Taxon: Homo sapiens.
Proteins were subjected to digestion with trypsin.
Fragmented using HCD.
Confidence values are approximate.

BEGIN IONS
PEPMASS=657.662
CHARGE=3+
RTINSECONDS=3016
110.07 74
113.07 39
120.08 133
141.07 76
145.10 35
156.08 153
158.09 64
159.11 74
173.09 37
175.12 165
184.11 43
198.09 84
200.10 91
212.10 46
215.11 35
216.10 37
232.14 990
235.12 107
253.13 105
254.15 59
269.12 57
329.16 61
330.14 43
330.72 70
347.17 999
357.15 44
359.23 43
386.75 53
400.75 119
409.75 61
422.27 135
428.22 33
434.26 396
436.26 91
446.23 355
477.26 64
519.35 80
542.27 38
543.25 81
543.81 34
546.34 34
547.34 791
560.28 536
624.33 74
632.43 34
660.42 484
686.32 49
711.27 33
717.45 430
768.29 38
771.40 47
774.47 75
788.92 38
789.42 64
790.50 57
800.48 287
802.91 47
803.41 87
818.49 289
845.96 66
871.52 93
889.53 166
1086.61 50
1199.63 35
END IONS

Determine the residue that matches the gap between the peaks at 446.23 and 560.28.
The interval measures 114.05 and matches asparagine (N), residue mass 114.04.

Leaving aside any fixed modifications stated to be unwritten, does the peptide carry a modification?
Affirmative: a TMTpro tag on the N-terminus and trioxidation on C11.

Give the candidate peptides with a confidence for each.
[TMTpro]-EILGTAQSVGC[Trioxidation]NVDGR
Match confidence: 0.90

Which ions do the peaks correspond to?
y3 = 347.17, y2 = 232.14, b2 = 547.34, y5 = 560.28, b3 = 660.42, b4 = 717.45, b1 = 434.26, y4 = 446.23, b5 = 818.49, b5-H2O = 800.48, b6 = 889.53, y1 = 175.12, b6-H2O = 871.52, internal-AQ = 200.10, internal-QS-H2O = 198.09, y5-NH3 = 543.25, a2 = 519.35, y1-NH3 = 158.09, y3-H2O = 329.16, a5 = 790.50, b8-H2O = 1086.61, y3-NH3 = 330.14, y5-H2O = 542.27, y7 = 768.29, internal-QS = 216.10, internal-TA = 173.09, internal-TA-CO = 145.10, y2-NH3 = 215.11, a3 = 632.43, y6 = 711.27, y4-H2O = 428.22

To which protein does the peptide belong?
Large ribosomal subunit protein uL11 (RPL12, P30050), residues 131 to 146.